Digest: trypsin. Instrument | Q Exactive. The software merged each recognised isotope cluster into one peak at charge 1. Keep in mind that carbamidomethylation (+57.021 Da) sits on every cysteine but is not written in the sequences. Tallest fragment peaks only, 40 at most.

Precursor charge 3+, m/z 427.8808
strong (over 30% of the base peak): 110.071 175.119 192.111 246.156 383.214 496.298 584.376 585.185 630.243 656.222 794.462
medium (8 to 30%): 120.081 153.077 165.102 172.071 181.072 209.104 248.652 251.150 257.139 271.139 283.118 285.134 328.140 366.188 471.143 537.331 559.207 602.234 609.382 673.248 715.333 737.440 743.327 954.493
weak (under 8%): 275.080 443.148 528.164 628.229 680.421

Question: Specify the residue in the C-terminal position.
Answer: R (arginine).

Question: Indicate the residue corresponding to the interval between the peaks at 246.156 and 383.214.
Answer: Gap 137.058: histidine (H), residue mass 137.059.

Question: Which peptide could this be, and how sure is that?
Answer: (carb)-HFCGGALIHAR (high)

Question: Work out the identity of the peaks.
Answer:
110.071  imm(H)
120.081  imm(F)
153.077  a1
175.119  y1
181.072  b1
192.111  y3 2+
209.104  int. HA
246.156  y2
248.652  y4 2+
251.150  int. IH
275.080  int. CGG
328.140  b2
366.188  y3-NH3
383.214  y3
496.298  y4
609.382  y5
673.248  b6
680.421  y6
737.440  y7
794.462  y8
954.493  y9

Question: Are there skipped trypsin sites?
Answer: Zero.

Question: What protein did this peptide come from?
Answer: Azurocidin (AZU1, P20160), residues 50 to 60.

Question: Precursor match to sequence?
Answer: m/z calculated: 427.8805. Resulting error: +0.7 ppm.

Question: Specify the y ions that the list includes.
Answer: y1, y2, y3, y4, y5, y6, y7, y8 and y9.